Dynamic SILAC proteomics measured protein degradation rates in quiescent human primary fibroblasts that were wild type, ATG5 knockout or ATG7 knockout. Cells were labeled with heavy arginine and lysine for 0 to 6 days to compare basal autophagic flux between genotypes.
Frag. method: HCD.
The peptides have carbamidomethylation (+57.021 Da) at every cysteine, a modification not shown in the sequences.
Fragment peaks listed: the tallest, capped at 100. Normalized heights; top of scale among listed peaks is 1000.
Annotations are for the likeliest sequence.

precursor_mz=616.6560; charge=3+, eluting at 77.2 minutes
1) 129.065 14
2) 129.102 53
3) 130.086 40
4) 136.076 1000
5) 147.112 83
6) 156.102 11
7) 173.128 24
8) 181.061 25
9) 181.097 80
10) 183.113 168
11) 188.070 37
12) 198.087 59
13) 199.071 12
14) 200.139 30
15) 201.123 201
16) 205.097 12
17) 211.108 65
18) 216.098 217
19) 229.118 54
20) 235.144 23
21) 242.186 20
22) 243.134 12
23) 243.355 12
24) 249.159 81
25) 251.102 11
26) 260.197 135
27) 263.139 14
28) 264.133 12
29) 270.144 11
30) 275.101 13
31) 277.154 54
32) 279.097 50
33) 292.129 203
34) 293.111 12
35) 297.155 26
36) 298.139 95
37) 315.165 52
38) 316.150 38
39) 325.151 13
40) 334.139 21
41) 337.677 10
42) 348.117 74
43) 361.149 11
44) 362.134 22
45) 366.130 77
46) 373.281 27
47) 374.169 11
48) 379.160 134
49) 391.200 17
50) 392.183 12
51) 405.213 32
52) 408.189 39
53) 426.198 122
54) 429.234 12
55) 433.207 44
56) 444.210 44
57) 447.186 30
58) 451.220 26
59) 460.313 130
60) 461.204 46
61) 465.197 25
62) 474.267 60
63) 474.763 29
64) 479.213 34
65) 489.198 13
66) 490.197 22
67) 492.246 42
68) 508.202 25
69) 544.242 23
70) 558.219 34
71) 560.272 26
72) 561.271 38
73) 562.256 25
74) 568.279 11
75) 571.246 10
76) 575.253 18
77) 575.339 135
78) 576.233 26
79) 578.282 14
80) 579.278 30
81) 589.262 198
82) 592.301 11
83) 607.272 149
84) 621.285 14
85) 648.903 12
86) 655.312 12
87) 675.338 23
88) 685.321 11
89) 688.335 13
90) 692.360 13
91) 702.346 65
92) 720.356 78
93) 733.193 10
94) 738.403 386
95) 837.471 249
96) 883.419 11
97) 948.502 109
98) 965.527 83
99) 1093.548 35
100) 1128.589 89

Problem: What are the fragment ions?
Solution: 129.102 is y1-H2O | 130.086 is y1-NH3 | 136.076 is imm. Y | 147.112 is y1 | 198.087 is int. SQ-H2O | 201.123 is a2 | 211.108 is b2-H2O | 216.098 is int. SQ | 229.118 is b2 | 235.144 is int. VY-CO | 242.186 is y2-H2O | 249.159 is int. YI-CO | 251.102 is int. YD-CO | 260.197 is y2 | 263.139 is int. VY | 264.133 is int. QY-CO | 277.154 is int. YI | 279.097 is int. YD | 292.129 is int. QY | 297.155 is int. VSQ-H2O | 298.139 is b3-H2O | 315.165 is int. VSQ | 316.150 is b3 | 348.117 is int. YDS-H2O | 361.149 is int. SQY-H2O | 366.130 is int. YDS | 373.281 is y3 | 379.160 is int. SQY | 391.200 is int. YQV | 405.213 is int. QYI | 426.198 is b4-H2O | 429.234 is int. DSIL | 444.210 is b4 | 460.313 is y4 | 465.197 is int. VYDS | 474.267 is y8-H2O^2 | 479.213 is int. YDSI | 492.246 is int. SQYI | 568.279 is int. QYIY | 575.339 is y5 | 579.278 is a5 | 589.262 is b5-H2O | 607.272 is b5 | 692.360 is a6 | 702.346 is b6-H2O | 720.356 is b6 | 738.403 is y6 | 837.471 is y7 | 883.419 is b7 | 948.502 is y8-NH3 | 965.527 is y8 | 1128.589 is y9

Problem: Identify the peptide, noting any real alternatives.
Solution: {"EVSQYIYQVYDSILK": 0.99}